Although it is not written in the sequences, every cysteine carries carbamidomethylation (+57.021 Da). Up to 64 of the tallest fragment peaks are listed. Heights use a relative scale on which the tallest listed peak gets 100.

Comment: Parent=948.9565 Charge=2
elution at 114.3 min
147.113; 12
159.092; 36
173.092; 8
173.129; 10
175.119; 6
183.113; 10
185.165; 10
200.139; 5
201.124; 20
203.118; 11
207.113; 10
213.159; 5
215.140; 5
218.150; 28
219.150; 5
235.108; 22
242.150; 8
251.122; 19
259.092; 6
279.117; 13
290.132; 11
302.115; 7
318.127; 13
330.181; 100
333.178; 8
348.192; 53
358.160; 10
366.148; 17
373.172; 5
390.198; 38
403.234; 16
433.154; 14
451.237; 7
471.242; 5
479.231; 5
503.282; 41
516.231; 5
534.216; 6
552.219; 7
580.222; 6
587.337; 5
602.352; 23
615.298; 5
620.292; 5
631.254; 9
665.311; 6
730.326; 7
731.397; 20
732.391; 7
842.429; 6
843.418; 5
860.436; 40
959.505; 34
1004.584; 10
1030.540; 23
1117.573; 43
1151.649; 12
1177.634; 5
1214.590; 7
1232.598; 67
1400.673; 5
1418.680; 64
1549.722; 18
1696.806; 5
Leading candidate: ISFMWDSAVEEVLGDAK
Probability: 99%
Competing matches: -
Modified residues: none
Molecular formula: C85H129N19O28S
Calculated monoisotopic mass: 1895.8975 Da
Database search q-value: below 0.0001
Protein's organism: Myxococcus xanthus
Observed mass: 1895.898 Da
Residues whose order the peaks leave open: I1-S2
Peak labels:
147.113 y1+
159.092 Imm-W
173.129 a2+
183.113 b2-H2O+
185.165 internal VL-CO
200.139 y2-H2O+
201.124 b2+
207.113 internal SF-CO
213.159 internal VL
218.150 y2+
235.108 internal SF
251.122 internal FM-CO
259.092 internal EE
279.117 internal FM
290.132 internal MW-CO
302.115 internal WD
318.127 internal MW
330.181 b3-H2O+
333.178 y3+
348.192 b3+
358.160 internal VEE
366.148 internal SFM
373.172 y4-NH3+
390.198 y4+
433.154 internal MWD
451.237 a4+
471.242 internal EEVL
479.231 b4+
503.282 y5+
580.222 internal FMWD
602.352 y6+
665.311 b5+
731.397 y7+
842.429 y8-H2O+
860.436 y8+
959.505 y9+
1030.540 y10+
1117.573 y11+
1214.590 y12-H2O+
1232.598 y12+
1400.673 y13-H2O+
1418.680 y13+
1549.722 y14+

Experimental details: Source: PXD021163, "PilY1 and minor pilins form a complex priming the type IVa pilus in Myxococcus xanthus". The specimen is from Myxococcus xanthus DK 1622. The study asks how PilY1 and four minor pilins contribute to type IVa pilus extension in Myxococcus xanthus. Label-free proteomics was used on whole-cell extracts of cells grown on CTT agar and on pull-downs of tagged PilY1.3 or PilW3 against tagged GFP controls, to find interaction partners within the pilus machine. Experimental condition: strain: DK1622 derivative. Proteolysis was carried out with trypsin. Run on Q Exactive.